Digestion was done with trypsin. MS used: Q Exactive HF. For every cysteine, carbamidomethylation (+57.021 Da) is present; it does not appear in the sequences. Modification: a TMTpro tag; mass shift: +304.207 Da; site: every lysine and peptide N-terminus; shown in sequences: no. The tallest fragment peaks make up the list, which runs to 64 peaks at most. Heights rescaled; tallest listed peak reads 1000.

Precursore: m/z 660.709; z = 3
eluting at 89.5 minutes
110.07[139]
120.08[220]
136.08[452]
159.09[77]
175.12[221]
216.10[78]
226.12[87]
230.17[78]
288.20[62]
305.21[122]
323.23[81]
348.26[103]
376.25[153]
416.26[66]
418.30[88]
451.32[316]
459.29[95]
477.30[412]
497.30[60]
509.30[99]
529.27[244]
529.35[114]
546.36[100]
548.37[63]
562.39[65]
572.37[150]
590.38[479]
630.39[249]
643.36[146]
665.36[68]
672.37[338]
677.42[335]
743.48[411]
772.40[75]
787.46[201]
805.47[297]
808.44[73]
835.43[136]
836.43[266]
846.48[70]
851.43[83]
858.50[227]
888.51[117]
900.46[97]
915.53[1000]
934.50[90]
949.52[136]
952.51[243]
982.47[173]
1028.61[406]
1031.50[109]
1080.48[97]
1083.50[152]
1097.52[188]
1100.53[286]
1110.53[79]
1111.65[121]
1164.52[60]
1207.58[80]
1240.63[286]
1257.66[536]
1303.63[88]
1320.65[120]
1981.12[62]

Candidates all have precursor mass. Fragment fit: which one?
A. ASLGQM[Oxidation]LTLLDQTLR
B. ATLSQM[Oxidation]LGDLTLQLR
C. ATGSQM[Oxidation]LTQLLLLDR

It is B, ATLSQM[Oxidation]LGDLTLQLR.

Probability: 0.99
What each peak is: 175.12 (y1); 216.10 (int SQ); 288.20 (y2); 305.21 (whole tag); 348.26 (a1); 376.25 (b1); 416.26 (y3); 459.29 (b2-18); 477.30 (b2); 529.35 (y4); 562.39 (a3); 572.37 (b3-18); 590.38 (b3); 630.39 (y5); 677.42 (b4); 743.48 (y6); 787.46 (b5-18); 805.47 (b5); 858.50 (y7); 888.51 (b6-64); 915.53 (y8); 934.50 (b6-18); 952.51 (b6); 1028.61 (y9); 1111.65 (y10-64)